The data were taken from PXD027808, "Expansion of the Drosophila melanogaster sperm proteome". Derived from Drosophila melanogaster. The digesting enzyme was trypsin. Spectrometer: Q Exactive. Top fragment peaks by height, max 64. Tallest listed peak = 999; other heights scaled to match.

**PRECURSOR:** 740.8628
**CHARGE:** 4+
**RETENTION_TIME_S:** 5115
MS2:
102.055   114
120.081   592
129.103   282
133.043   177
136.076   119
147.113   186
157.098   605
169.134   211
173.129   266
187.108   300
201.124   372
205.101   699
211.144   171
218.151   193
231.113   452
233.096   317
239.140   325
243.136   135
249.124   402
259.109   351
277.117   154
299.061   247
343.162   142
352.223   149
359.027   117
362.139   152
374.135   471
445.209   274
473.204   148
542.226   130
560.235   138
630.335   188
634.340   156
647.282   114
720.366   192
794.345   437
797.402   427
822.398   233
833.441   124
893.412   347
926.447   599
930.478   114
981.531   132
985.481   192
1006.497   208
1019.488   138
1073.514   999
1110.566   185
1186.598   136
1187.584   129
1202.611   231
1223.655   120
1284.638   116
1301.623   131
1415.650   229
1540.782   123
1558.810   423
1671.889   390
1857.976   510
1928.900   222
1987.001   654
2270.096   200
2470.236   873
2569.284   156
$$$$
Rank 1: EFDVSLVNKDGIDINDLFEYTEEKK
Match confidence: 0.99
Other contenders: none in contention
Elemental formula: C132H202N30O47 | Precursor error: -4.0 ppm | Intensity explained: 42% | Backbone bonds with an ion: 14 of 24 | Protein's organism: Drosophila melanogaster | Measured neutral mass: 2959.422 Da | Stretches of unproven order: E1-F2, S5-L6, V7-K9, D10-I12, D13-I14, T21-K24
Explained peaks:
102.055,a1
120.081,immonium F
129.103,y1-H2O
136.076,immonium Y
147.113,y1
249.124,a2
259.109,b2-H2O
277.117,b2
343.162,int. DIN
374.135,b3-H2O
473.204,b4-H2O
560.235,b5-H2O
634.340,y5
797.402,y6
822.398,y13++
926.447,y7
1073.514,y8
1186.598,y9
1301.623,y10
1415.650,y11
1928.900,y16
2270.096,y19
2470.236,y21
2569.284,y22
Probably mixed in: TMEWIEQQHLNSFLMIAK (3+, m/z 740.37): y2 218.151, b2 233.096, b3 362.139, y13 1558.810, y14 1671.889, y15 1857.976, y16 1987.001